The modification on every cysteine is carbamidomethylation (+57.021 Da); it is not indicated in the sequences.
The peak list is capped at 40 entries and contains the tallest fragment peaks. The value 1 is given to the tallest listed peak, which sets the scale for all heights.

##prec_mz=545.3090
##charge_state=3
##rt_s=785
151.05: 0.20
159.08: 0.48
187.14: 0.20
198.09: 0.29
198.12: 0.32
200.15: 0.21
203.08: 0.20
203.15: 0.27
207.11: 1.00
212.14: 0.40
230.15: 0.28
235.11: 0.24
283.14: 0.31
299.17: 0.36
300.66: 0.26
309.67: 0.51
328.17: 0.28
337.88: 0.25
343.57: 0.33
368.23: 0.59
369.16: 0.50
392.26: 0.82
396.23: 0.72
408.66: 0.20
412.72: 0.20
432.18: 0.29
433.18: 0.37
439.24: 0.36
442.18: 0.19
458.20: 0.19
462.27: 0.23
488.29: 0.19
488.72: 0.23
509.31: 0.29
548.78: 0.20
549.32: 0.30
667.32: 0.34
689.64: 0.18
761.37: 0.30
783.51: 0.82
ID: KSFVCSAAPGGALLKK
Probability: 0.60
Measured neutral mass: 1632.905 Da
Peak annotations: 783.51 is y(8)+; 392.26 is y(8)++; 462.27 is b(4)+; 198.12 is b(2)-H2O+

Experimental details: The sample comes from Gallus gallus. Conditions of this sample: strain: Hy-line Brown; material: serum; heat stress: chronic cyclic 27-35 °C; method: nanoLC-MS/MS Q-TOF positive mode. Digestion of the proteins employed trypsin.